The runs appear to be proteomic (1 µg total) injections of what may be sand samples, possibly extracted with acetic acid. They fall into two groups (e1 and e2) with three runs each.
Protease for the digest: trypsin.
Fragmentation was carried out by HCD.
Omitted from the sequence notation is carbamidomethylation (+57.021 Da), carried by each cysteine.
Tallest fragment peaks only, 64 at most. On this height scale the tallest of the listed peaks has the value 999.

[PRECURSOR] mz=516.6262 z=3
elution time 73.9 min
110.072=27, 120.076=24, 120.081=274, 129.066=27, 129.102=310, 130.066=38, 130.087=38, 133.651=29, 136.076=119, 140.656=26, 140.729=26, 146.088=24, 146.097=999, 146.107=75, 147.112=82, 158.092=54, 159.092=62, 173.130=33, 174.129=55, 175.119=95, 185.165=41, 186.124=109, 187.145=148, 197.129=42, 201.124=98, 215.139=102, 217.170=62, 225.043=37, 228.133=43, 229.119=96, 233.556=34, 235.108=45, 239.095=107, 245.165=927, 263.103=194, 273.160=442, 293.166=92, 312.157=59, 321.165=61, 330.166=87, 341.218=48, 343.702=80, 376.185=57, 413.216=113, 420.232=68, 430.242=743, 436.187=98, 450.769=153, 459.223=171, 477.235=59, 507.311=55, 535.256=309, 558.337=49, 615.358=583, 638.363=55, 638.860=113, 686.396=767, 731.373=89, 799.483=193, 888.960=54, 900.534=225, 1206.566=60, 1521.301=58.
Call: (+26.02)-VFFDITIAGKPTGR [85%]
Theoretical neutral mass: 1546.8508 Da | Explained intensity: 68% | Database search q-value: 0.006 | Residues the ladder does not order: V1-F2, P11-G13
Peaks accounted for:
110.072=27 = ?, 120.076=24 = ?, 120.081=274 = imm(F), 129.066=27 = AG internal, 129.102=310 = ?, 130.066=38 = ?, 130.087=38 = ?, 133.651=29 = ?, 136.076=119 = ?, 140.656=26 = ?, 140.729=26 = ?, 146.088=24 = ?, 146.097=999 = ?, 146.107=75 = ?, 147.112=82 = ?, 158.092=54 = y1-NH3, 159.092=62 = ?, 173.130=33 = ?, 174.129=55 = ?, 175.119=95 = y1, 185.165=41 = ?, 186.124=109 = GK internal, 187.145=148 = IT-CO internal, 197.129=42 = IT-H2O internal, 201.124=98 = DI-CO internal, 215.139=102 = IT internal, 217.170=62 = ?, 225.043=37 = ?, 228.133=43 = ?, 229.119=96 = DI internal, 233.556=34 = ?, 235.108=45 = FD-CO internal, 239.095=107 = ?, 245.165=927 = a2, 263.103=194 = FD internal, 273.160=442 = b2, 293.166=92 = ?, 312.157=59 = DIT-H2O internal, 321.165=61 = ?, 330.166=87 = DIT internal, 341.218=48 = ?, 343.702=80 = y7++, 376.185=57 = FDI internal, 413.216=113 = y4-NH3, 420.232=68 = b3, 430.242=743 = y4, 436.187=98 = ?, 450.769=153 = y9++, 459.223=171 = ?, 477.235=59 = FDIT internal, 507.311=55 = y10++, 535.256=309 = b4, 558.337=49 = y5, 615.358=583 = y6, 638.363=55 = y12++, 638.860=113 = ?, 686.396=767 = y7, 731.373=89 = b6-H2O, 799.483=193 = y8, 888.960=54 = ?, 900.534=225 = y9, 1206.566=60 = ?, 1521.301=58 = ?.